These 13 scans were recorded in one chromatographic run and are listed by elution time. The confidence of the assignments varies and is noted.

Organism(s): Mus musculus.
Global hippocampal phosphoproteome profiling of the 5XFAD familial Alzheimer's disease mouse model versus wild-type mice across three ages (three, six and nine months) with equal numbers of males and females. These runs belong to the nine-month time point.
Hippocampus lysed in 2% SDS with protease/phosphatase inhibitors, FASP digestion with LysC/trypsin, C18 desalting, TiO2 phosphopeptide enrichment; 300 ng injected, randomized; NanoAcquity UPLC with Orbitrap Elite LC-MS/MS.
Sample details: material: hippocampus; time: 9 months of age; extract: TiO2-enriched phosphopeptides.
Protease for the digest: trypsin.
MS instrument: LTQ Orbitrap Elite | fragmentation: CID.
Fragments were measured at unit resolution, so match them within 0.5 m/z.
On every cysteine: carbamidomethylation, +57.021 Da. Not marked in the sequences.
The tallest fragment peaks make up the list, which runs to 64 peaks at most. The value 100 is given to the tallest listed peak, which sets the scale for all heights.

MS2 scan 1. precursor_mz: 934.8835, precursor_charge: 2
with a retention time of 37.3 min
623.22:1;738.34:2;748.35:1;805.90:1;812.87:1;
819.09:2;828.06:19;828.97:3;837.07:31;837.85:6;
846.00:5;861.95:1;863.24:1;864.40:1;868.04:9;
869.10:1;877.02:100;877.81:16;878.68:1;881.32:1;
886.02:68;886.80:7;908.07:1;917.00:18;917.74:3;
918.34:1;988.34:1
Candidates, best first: {"EEQELHDIHS[Phospho]TRS[Phospho]K": "low", "EEQELHDIHS[Phospho]T[Phospho]RSK": "very low", "EEQELHDIHST[Phospho]RS[Phospho]K": "very low"}
Same sequence; the site is what is uncertain.
Peak identities (top candidate):
m/z 886.02: precursor-H3PO4++

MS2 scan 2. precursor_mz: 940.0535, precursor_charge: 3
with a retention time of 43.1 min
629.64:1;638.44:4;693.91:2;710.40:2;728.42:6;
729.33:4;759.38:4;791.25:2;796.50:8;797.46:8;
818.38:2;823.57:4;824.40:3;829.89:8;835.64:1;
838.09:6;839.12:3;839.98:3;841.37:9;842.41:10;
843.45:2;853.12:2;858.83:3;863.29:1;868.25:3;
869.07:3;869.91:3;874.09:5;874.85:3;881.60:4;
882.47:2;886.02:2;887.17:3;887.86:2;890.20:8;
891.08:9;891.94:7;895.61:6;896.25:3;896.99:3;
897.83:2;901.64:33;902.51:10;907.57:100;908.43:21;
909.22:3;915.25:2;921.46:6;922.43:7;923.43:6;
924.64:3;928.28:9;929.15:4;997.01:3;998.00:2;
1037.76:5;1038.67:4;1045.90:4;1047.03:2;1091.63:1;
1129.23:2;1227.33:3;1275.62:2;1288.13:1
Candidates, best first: {"DTDSTGS[Phospho]PDRDGMQPSPHEPPYHSK": "low", "DTDS[Phospho]TGSPDRDGMQPSPHEPPYHSK": "very low", "DT[Phospho]DSTGSPDRDGMQPSPHEPPYHSK": "very low", "DTDST[Phospho]GSPDRDGMQPSPHEPPYHSK": "very low"}
Same sequence; the site is what is uncertain.
Peak identities (top candidate):
m/z 907.57: precursor-H3PO4+++
m/z 901.64: y24+++
m/z 928.28: a9
m/z 841.37: b8
m/z 796.50: y14++
m/z 728.42: y6
m/z 997.01: b19-H3PO4++
m/z 1227.33: b11

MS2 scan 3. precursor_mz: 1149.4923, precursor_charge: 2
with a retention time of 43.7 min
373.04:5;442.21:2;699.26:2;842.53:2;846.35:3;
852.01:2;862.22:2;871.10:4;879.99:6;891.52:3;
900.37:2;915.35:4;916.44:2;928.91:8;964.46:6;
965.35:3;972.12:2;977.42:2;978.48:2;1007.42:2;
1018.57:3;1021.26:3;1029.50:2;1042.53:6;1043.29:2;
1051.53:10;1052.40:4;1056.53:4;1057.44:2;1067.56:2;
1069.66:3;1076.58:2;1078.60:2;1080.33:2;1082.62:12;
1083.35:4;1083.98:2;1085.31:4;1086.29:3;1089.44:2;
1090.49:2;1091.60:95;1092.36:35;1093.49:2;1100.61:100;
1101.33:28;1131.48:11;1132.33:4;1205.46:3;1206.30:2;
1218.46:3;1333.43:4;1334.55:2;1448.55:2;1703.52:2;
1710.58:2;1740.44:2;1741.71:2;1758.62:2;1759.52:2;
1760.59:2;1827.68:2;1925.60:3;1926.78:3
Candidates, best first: {"VSALAGPS[Phospho]SDDENEEESKPEK": "low", "VSALAGPSS[Phospho]DDENEEESKPEK": "low"}
Same sequence; the site is what is uncertain.
Peak identities (top candidate):
m/z 1100.61: precursor-H3PO4++
m/z 928.91: y16++
m/z 879.99: y16-H3PO4++
m/z 964.46: y17++
m/z 373.04: y3
m/z 915.35: y17-H3PO4++
m/z 1333.43: y11
m/z 1056.53: y19++
m/z 1926.78: b18 isotope
m/z 1925.60: b18
m/z 1218.46: y10
m/z 846.35: y7
m/z 1334.55: y11 isotope
m/z 1080.33: b11
m/z 1448.55: y12
m/z 1759.52: y16-H3PO4 isotope
m/z 1758.62: y16-H3PO4
m/z 1089.44: y9
m/z 1827.68: b18-H3PO4
m/z 1710.58: b16

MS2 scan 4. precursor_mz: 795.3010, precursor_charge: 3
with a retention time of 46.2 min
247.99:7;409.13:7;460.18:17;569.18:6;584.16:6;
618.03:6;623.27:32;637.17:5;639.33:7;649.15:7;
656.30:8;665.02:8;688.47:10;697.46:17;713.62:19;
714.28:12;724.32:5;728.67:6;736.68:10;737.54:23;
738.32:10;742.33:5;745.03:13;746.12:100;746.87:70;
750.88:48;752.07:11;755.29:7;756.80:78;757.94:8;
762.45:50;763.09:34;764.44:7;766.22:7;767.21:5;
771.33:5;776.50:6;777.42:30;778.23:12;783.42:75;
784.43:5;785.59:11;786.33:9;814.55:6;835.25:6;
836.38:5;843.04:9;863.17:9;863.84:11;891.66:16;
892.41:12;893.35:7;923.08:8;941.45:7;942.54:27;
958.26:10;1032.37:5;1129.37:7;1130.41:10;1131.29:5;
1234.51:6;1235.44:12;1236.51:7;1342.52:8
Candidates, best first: {"EENQTGPTTT[Phospho]PS[Phospho]DTQDLDM[Oxidation]K": "low", "EENQTGPTTT[Phospho]PSDT[Phospho]QDLDM[Oxidation]K": "low"}
Same sequence; the site is what is uncertain.
Peak identities (top candidate):
m/z 762.45: precursor-H3PO4+++
m/z 750.88: b13-H2O++
m/z 623.27: y10++
m/z 942.54: y16++
m/z 713.62: y11++
m/z 891.66: y15++
m/z 958.26: b9
m/z 1130.41: y9-H2O
m/z 863.17: y14++
m/z 843.04: y15-H3PO4++
m/z 923.08: b16-H2O++
m/z 665.02: y11-H3PO4++
m/z 764.44: y12++
m/z 941.45: b9-NH3
m/z 755.29: y12-H2O++
m/z 409.13: y3
m/z 584.16: b5-H2O
m/z 637.17: y5
m/z 1131.29: y9-H2O isotope

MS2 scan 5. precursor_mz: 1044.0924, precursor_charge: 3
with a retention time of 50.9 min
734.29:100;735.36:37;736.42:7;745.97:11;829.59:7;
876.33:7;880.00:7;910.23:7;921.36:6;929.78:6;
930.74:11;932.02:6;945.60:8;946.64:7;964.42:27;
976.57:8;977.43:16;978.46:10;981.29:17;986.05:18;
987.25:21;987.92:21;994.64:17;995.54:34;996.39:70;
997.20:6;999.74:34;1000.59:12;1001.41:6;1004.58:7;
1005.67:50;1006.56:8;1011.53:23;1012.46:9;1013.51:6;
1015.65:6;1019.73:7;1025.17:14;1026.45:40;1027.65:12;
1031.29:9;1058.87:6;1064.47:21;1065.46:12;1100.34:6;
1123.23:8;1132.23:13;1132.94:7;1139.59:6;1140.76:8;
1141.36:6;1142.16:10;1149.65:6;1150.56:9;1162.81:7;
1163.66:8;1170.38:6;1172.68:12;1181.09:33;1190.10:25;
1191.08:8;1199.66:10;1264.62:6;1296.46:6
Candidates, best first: {"EDKS[Phospho]PSEESTTTTS[Phospho]PESISGSVPSSGSSGR": "low", "EDKSPS[Phospho]EESTTTTS[Phospho]PESISGSVPSSGSSGR": "very low", "EDKS[Phospho]PSEESTTTT[Phospho]SPESISGSVPSSGSSGR": "very low"}
Same sequence; the site is what is uncertain.
Peak identities (top candidate):
m/z 734.29: y8
m/z 735.36: y8 isotope
m/z 1190.10: b22-H2O++
m/z 1011.53: precursor-H3PO4+++
m/z 1064.47: y12
m/z 981.29: y20++
m/z 977.43: y11 or b17++
m/z 1065.46: y12 isotope
m/z 930.74: y19++
m/z 745.97: y16++
m/z 1031.29: y21++
m/z 880.00: y18++
m/z 932.02: y20-H3PO4++
m/z 1139.59: y23++
m/z 1100.34: b21-H3PO4++
m/z 1264.62: y14
m/z 1170.38: b10

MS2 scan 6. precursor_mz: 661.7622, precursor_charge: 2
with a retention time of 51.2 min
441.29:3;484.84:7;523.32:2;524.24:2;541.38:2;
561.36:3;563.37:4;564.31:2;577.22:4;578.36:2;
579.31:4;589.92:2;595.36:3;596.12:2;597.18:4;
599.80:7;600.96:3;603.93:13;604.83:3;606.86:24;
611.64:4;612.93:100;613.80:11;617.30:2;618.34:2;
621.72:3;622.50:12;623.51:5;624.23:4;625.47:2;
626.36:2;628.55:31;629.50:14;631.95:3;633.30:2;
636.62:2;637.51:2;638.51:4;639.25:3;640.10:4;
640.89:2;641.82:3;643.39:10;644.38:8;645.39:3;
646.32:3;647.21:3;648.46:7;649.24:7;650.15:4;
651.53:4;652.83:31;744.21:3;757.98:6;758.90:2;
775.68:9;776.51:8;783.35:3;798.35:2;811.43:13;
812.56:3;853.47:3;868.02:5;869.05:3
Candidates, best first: no confident match

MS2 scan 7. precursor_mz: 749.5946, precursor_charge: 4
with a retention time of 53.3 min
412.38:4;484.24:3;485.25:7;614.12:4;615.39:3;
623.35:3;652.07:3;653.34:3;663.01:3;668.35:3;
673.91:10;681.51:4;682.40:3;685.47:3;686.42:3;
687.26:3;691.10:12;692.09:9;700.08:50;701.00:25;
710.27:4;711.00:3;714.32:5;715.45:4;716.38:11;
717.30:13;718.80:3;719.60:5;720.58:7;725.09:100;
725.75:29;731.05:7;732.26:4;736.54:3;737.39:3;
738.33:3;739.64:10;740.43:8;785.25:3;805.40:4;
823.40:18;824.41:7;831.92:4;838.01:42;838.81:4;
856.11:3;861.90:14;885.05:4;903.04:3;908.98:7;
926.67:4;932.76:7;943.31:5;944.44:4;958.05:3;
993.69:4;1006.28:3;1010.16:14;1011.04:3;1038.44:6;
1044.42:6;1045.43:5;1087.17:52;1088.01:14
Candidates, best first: {"AEAAAAPAVAPGPAQPGHVS[Phospho]PTPATTS[Phospho]PGEK": "low", "AEAAAAPAVAPGPAQPGHVSPT[Phospho]PATTS[Phospho]PGEK": "very low", "AEAAAAPAVAPGPAQPGHVS[Phospho]PT[Phospho]PATTSPGEK": "very low", "AEAAAAPAVAPGPAQPGHVS[Phospho]PTPATT[Phospho]SPGEK": "very low"}
Same sequence; the site is what is uncertain.
Peak identities (top candidate):
m/z 725.09: precursor-H3PO4++++
m/z 1087.17: y21++
m/z 838.01: y25+++
m/z 823.40: b10
m/z 861.90: y16++
m/z 1010.16: y19++
m/z 716.38: y13++ or y22-H3PO4+++
m/z 673.91: y19+++
m/z 485.25: b6
m/z 824.41: b10 isotope
m/z 653.34: b8

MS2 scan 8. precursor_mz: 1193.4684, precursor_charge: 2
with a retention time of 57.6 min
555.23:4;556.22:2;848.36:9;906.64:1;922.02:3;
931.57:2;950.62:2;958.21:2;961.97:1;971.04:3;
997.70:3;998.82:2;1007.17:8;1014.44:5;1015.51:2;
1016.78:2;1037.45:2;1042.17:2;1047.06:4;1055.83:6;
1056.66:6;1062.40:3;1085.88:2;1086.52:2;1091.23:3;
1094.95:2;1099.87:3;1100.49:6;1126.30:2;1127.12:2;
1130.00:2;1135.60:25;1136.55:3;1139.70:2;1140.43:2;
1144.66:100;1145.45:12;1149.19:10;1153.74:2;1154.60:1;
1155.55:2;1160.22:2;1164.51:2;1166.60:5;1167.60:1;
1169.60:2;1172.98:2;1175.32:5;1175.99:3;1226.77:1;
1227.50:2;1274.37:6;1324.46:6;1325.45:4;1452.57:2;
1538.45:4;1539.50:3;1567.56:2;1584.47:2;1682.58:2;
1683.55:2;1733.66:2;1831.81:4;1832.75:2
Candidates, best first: unidentified

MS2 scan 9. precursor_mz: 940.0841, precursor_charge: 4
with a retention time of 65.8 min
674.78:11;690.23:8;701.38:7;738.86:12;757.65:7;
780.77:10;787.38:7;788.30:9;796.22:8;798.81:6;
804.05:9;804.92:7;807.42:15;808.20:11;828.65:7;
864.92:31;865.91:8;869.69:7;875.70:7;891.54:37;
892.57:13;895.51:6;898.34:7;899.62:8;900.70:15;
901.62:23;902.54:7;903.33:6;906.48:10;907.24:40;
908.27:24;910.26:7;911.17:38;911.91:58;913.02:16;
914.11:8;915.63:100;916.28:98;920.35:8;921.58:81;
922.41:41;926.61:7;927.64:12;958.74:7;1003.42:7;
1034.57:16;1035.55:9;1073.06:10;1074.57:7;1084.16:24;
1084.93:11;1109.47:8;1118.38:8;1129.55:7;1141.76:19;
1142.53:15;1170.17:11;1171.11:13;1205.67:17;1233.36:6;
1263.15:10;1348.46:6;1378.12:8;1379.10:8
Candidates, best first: {"FSEM[Oxidation]M[Oxidation]DHMGGDEDVDLPEVDGADDDSQDS[Phospho]DDEK": "low", "FSEM[Oxidation]MDHM[Oxidation]GGDEDVDLPEVDGADDDSQDS[Phospho]DDEK": "very low", "FSEMM[Oxidation]DHM[Oxidation]GGDEDVDLPEVDGADDDSQDS[Phospho]DDEK": "very low"}
Same sequence; the site is what is uncertain.
Peak identities (top candidate):
m/z 915.63: precursor-H3PO4++++
m/z 916.28: y7
m/z 921.58: b16++
m/z 864.92: b15++
m/z 1084.16: b19++
m/z 1141.76: b20++
m/z 1205.67: b22++
m/z 1034.57: b18++
m/z 807.42: b14++
m/z 738.86: y13++
m/z 674.78: y11++
m/z 1170.17: b21++
m/z 1263.15: b23++
m/z 1073.06: y19++
m/z 788.30: y6
m/z 1378.12: b25++
m/z 796.22: y14++
m/z 690.23: y6-H3PO4
m/z 1118.38: y9
m/z 1003.42: y8
m/z 958.74: y17++
m/z 898.34: y7-H2O
m/z 1348.46: y11
m/z 1233.36: y10

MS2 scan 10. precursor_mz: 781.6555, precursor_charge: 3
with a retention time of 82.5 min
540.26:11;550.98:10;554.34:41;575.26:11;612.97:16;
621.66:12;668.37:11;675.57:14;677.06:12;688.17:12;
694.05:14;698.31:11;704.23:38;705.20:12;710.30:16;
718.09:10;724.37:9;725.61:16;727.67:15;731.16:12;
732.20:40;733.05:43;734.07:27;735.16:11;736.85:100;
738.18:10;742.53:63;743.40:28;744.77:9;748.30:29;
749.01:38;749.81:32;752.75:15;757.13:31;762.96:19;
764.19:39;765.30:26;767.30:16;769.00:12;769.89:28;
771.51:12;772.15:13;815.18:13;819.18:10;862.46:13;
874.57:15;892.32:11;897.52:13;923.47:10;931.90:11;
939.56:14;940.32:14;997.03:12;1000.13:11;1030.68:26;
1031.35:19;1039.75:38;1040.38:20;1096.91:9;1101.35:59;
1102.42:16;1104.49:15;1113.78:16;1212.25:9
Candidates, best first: {"EPAEGNESSEAPSPVNAMNS[Phospho]FV": "low", "EPAEGNESSEAPS[Phospho]PVNAMNSFV": "very low"}
Same sequence; the site is what is uncertain.
Peak identities (top candidate):
m/z 1101.35: b11
m/z 1039.75: b20++
m/z 749.01: precursor-H3PO4+++
m/z 748.30: y6
m/z 1102.42: b11 isotope
m/z 1113.78: b21++
m/z 862.46: y7
m/z 677.06: y5

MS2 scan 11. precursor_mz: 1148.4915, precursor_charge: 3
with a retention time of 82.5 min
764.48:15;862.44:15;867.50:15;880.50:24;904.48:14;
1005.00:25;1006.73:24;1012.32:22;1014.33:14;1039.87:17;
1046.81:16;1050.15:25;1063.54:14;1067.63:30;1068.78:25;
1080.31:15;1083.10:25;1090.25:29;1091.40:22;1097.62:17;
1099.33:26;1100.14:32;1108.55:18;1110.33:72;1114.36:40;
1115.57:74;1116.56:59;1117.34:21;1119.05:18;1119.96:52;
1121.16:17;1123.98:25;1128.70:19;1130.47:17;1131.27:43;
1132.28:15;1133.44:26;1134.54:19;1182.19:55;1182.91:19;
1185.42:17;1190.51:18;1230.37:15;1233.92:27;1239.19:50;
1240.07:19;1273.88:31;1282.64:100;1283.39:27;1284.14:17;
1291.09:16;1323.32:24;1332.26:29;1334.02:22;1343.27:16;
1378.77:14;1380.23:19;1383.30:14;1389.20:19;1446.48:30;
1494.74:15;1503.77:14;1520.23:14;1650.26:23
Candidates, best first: {"ENPVLDIVSNPEQS[Phospho]AVEQGDSNSS[Phospho]FNEHLK": "very low", "ENPVLDIVSNPEQS[Phospho]AVEQGDSNS[Phospho]SFNEHLK": "very low", "ENPVLDIVSNPEQSAVEQGDSNS[Phospho]S[Phospho]FNEHLK": "very low", "ENPVLDIVSNPEQSAVEQGDS[Phospho]NSS[Phospho]FNEHLK": "very low"}
Same sequence; the site is what is uncertain.
Peak identities (top candidate):
m/z 1282.64: y22++
m/z 1115.57: precursor-H3PO4+++
m/z 1182.19: y20++
m/z 1239.19: y21++
m/z 1446.48: y25++
m/z 1332.26: y23++
m/z 1133.44: y19++
m/z 1005.00: y17++
m/z 880.50: b8
m/z 764.48: b7-NH3
m/z 862.44: b8-H2O
m/z 1063.54: b10-H2O

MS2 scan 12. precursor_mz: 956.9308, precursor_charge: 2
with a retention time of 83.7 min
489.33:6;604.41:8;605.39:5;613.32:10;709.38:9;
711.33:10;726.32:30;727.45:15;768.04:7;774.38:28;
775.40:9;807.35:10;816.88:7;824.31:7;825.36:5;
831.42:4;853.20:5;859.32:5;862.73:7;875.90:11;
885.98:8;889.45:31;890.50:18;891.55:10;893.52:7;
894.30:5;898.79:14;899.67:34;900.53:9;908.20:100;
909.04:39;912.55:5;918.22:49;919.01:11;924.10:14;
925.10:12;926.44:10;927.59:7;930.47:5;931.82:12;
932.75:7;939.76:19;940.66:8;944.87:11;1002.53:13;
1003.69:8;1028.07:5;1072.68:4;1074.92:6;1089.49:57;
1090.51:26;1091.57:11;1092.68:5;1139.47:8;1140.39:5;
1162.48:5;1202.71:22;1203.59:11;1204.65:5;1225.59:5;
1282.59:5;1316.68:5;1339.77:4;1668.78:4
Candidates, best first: {"NS[Phospho]DSNLLSLDGLDNEVK": "low", "NSDS[Phospho]NLLSLDGLDNEVK": "low"}
Same sequence; the site is what is uncertain.
Peak identities (top candidate):
m/z 908.20: precursor-H3PO4++
m/z 1089.49: y10
m/z 899.67: y16++
m/z 889.45: y8
m/z 726.32: b7-H3PO4
m/z 774.38: y7
m/z 1090.51: y10 isotope
m/z 1202.71: y11
m/z 890.50: y8 isotope
m/z 727.45: b7-H3PO4 isotope
m/z 1002.53: y9
m/z 1203.59: y11 isotope
m/z 711.33: b6
m/z 613.32: b6-H3PO4
m/z 807.35: b7-NH3
m/z 926.44: b9-H3PO4
m/z 775.40: y7 isotope
m/z 604.41: y5
m/z 1003.69: y9 isotope
m/z 1139.47: b10
m/z 893.52: b8-H2O
m/z 824.31: b7
m/z 927.59: b9-H3PO4 isotope
m/z 489.33: y4
m/z 1140.39: b10 isotope
m/z 1668.78: b16-H3PO4
m/z 1072.68: y10-NH3

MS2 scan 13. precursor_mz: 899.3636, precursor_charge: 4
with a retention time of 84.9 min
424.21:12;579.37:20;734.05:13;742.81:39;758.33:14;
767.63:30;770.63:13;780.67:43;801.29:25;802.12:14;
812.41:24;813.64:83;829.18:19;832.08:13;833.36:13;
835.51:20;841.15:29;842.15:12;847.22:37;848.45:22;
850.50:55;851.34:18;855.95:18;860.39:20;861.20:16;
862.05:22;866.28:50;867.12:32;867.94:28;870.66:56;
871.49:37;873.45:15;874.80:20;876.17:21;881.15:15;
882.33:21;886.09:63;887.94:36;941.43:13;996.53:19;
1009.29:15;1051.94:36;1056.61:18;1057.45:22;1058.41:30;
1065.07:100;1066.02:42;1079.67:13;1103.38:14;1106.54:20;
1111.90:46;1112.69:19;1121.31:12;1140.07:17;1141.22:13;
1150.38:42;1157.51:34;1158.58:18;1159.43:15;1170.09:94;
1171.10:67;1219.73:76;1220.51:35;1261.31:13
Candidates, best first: {"HS[Phospho]AESSTSEDNS[Phospho]PEHPYLPLVTDEDSWYNK": "very low", "HSAES[Phospho]STSEDNS[Phospho]PEHPYLPLVTDEDSWYNK": "very low", "HSAESS[Phospho]TSEDNS[Phospho]PEHPYLPLVTDEDSWYNK": "very low", "HSAESSTS[Phospho]EDNS[Phospho]PEHPYLPLVTDEDSWYNK": "very low"}
Same sequence; the site is what is uncertain.
Peak identities (top candidate):
m/z 1065.07: b18++
m/z 1170.09: b20++
m/z 813.64: b21+++
m/z 1219.73: b21++
m/z 1150.38: b29+++
m/z 742.81: b19+++
m/z 847.22: b22+++
m/z 1157.51: y9
m/z 812.41: y6
m/z 579.37: y9++
m/z 1056.61: y8 or b18-NH3++
m/z 1158.58: y9 isotope
m/z 734.05: y12++
m/z 941.43: y7
m/z 1121.31: b20-H3PO4++
m/z 424.21: y3